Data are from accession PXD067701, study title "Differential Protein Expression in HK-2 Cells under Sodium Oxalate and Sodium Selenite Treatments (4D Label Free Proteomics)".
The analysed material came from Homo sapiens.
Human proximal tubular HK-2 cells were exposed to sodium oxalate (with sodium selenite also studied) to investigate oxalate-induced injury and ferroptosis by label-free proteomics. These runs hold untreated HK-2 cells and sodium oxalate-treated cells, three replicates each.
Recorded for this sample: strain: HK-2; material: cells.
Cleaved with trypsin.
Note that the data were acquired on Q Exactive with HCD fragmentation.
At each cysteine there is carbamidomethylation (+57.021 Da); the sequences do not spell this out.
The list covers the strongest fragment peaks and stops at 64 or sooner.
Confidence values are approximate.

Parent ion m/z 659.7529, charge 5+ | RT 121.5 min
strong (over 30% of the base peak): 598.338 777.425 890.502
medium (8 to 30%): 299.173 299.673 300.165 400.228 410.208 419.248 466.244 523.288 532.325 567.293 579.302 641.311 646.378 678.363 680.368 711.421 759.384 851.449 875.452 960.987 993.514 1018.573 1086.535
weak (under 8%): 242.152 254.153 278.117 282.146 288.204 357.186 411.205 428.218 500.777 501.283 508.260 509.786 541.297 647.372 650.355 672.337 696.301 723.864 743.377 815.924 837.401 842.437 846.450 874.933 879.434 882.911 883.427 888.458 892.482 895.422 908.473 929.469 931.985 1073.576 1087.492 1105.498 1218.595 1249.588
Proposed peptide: MLLELSEEHKEHLAFLPQVDSAVVAEFGR (confidence 0.60)
Neutral mass: 3293.728 Da
Peak assignments: 508.260: y4, 678.363: y6, 777.425: y7, 960.987: b16^2